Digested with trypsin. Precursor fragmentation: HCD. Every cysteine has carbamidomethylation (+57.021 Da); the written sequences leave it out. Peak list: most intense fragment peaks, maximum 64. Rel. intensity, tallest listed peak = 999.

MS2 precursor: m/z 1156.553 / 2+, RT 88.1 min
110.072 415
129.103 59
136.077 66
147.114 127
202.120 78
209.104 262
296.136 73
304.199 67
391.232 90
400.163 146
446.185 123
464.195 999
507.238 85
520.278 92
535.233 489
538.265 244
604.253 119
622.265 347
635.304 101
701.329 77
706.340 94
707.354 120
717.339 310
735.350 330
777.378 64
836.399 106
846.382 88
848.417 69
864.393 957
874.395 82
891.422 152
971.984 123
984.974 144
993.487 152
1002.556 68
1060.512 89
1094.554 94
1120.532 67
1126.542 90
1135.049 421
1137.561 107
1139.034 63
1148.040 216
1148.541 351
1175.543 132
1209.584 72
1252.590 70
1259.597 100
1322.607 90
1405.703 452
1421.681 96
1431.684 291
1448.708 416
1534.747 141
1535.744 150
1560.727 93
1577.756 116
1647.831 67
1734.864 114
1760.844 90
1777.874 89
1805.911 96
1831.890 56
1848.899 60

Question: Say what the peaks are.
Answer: 147.114: y1, 304.199: y2, 391.232: y3, 520.278: y4, 635.304: y5, 706.340: y6, 777.378: y7, 891.422: y8, 1137.561: y10, 1252.590: y11, 1448.708: y13, 1577.756: y14, 1777.874: y16, 1848.899: y17, 993.487: y18²⁺, 464.195: b3, 535.233: b4, 622.265: b5, 735.350: b6, 864.393: b7, 1060.512: b9, 1175.543: b10, 1322.607: b11, 1421.681: b12, 129.103: y1-H2O, 874.395: y8-NH3, 1120.532: y10-NH3, 1431.684: y13-NH3, 1560.727: y14-NH3, 1760.844: y16-NH3, 1831.890: y17-NH3, 984.974: y18-NH3²⁺, 446.185: b3-H2O, 604.253: b5-H2O, 717.339: b6-H2O, 846.382: b7-H2O, 507.238: a4, 707.354: a6, 836.399: a7, 1148.040: precursor-NH3²⁺, 209.104: int. HA, 296.136: int. HAS, 110.072: imm H, 136.077: imm Y, 1148.541: precursor-NH3²⁺ M+1

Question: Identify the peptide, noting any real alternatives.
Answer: YYHASLEPVDFVNAADESR[Deamidated]K
Certainty: near certain
Could also be: -

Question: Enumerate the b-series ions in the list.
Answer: b3, b4, b5, b6, b7, b9, b10, b11 and b12.